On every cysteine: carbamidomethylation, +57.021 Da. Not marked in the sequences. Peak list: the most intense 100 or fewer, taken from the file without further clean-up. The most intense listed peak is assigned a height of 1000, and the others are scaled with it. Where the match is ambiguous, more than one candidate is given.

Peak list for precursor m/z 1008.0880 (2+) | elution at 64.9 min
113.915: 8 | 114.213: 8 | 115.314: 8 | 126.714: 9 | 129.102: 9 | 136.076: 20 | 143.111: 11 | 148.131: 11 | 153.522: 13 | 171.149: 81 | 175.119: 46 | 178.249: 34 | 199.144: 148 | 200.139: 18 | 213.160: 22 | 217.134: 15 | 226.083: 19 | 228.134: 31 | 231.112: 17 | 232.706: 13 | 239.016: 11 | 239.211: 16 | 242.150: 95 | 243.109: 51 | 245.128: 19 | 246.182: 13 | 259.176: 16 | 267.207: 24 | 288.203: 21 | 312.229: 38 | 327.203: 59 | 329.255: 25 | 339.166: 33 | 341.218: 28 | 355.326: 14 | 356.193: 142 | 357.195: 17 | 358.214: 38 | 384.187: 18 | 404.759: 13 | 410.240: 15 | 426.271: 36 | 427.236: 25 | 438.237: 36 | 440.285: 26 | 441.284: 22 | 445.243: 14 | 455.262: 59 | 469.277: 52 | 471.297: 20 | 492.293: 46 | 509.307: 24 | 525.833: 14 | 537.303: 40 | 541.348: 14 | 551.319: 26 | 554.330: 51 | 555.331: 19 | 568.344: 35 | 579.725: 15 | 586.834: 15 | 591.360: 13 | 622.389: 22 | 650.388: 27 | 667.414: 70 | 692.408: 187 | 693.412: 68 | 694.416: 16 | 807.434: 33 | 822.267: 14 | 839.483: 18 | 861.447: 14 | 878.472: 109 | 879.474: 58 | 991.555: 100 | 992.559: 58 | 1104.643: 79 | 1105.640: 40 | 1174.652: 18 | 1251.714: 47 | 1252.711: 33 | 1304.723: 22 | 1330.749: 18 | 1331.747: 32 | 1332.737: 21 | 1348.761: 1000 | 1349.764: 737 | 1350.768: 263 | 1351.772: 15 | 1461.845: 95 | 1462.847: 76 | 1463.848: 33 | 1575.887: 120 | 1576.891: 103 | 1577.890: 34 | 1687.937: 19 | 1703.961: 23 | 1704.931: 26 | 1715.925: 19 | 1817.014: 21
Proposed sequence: VVLQNLPFLLADTVGFIR [confident, 99%]
Molecular formula: C96H155N23O24; Theoretical neutral mass: 2014.1615 Da; Error: -0.0 ppm; Matched intensity: 84%; Protein match: GTPase HflX (hflX, A0A2M8MAG7); Order not fixed by the main ion series: G15-F16
Peak labels:
y1 +R	175.119
y2 +I	288.203
y4 +GF	492.293
y5 +V	591.360
y6 +T	692.408
y7 +D	807.434
y8 +A	878.472
y9 +L	991.555
y10 +L	1104.643
y11 +F	1251.714
y12 +P	1348.761
y13 +L	1461.845
y14 +N	1575.887
y15 +Q	1703.961
y16 +L	1817.014
b2 +VV	199.144
b3 +L	312.229
b4 +Q	440.285
b5 +N	554.330
b6 +L	667.414
y8-17	861.447
y12-18	1330.749
y12-17	1331.747
b5-17	537.303
b6-17	650.388
a2	171.149
internal-NL-28	200.139
internal-VL	213.160
internal-PF-28	217.134
internal-NL	228.134
internal-LQ	242.150
internal-QN	243.109
internal-PF	245.128
internal-VLQ	341.218
internal-LQN	356.193
internal-LPF	358.214
internal-VLQN	455.262
internal-LQNL	469.277
internal-LPFL	471.297
internal-LQN isotope	357.195
b5 isotope	555.331
y6 isotope	693.412
y6 2nd isotope	694.416
y8 isotope	879.474
y9 isotope	992.559
y10 isotope	1105.640
y11 isotope	1252.711
y12 isotope	1349.764
y12 2nd isotope	1350.768
y12 3rd isotope	1351.772
y13 isotope	1462.847
y13 2nd isotope	1463.848
y14 isotope	1576.891
y14 2nd isotope	1577.890

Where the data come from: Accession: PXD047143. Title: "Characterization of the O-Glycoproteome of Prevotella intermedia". Species of origin: Prevotella intermedia ATCC 25611 = DSM 20706. The peptides result from digestion with trypsin. MS used: Orbitrap Fusion Lumos.